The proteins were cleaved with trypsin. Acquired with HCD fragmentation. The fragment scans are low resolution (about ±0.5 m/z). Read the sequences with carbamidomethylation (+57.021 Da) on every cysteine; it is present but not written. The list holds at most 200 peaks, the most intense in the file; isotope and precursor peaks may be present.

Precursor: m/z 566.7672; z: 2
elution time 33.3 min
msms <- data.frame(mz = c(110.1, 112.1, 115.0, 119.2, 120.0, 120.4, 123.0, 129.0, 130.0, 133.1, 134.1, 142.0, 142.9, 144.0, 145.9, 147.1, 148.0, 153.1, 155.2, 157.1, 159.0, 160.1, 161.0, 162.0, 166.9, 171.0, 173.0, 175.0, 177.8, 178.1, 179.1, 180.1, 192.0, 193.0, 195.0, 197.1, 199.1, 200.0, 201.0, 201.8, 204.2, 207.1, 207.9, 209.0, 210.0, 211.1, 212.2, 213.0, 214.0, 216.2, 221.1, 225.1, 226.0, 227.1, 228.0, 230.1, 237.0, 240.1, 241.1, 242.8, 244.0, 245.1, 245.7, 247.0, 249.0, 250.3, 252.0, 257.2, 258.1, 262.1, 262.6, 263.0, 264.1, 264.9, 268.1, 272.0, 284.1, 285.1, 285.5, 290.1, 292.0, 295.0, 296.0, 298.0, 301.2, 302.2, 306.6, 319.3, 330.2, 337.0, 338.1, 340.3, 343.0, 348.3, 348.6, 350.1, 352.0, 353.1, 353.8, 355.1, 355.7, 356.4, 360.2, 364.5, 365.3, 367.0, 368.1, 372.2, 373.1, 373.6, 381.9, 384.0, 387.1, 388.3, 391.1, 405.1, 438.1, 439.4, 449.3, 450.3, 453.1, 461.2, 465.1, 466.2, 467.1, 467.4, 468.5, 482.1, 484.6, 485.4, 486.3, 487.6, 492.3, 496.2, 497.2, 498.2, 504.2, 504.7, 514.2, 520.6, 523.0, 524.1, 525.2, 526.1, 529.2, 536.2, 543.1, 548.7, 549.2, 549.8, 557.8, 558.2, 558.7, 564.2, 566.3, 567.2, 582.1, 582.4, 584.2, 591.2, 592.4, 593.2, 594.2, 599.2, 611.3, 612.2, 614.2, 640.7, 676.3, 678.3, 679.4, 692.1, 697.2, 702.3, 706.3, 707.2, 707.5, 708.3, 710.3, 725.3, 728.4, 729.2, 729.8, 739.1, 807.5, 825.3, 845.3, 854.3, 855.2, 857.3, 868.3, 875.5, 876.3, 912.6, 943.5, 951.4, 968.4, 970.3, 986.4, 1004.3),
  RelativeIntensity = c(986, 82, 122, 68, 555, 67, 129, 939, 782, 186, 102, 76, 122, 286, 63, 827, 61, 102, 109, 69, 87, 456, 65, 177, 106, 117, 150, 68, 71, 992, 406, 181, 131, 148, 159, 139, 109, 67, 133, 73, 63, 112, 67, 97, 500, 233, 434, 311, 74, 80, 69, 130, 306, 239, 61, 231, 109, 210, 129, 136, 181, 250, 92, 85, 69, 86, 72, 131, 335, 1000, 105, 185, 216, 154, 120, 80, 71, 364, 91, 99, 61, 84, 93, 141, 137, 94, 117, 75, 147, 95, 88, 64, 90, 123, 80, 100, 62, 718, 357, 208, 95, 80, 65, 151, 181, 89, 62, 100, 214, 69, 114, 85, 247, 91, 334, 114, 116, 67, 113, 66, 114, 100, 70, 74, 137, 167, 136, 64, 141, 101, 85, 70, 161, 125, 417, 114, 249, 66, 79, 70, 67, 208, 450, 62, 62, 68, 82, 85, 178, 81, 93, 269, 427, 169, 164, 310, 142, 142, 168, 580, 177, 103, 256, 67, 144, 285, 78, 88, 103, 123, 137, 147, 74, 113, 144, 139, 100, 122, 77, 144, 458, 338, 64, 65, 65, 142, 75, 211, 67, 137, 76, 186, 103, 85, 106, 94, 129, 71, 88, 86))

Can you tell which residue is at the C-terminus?
The residue is lysine (K).

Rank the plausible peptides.
QEFHSLEDK [99%]

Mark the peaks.
147.1: y1 +K, 262.1: y2 +D, 391.1: y3 +E, 504.2: y4 +L, 591.2: y5 +S, 728.4: y6 +H, 875.5: y7 +F, 258.1: b2 +QE, 405.1: b3 +F, 986.4: b8, 129.0: y1-H2O, 245.1: y2-NH3, 710.3: y6-H2O, 240.1: b2-H2O, 525.2: b4-NH3, 611.3: b5-H2O, 612.2: b5-NH3, 725.3: b6-NH3, 968.4: b8-H2O, 230.1: a2, 514.2: a4, 557.8: precursor-H2O++, 110.1: Imm-H, 120.0: Imm-F, 526.1: b4-NH3 13C, 592.4: y5 13C, 876.3: y7 13C

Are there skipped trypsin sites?
Count: 0.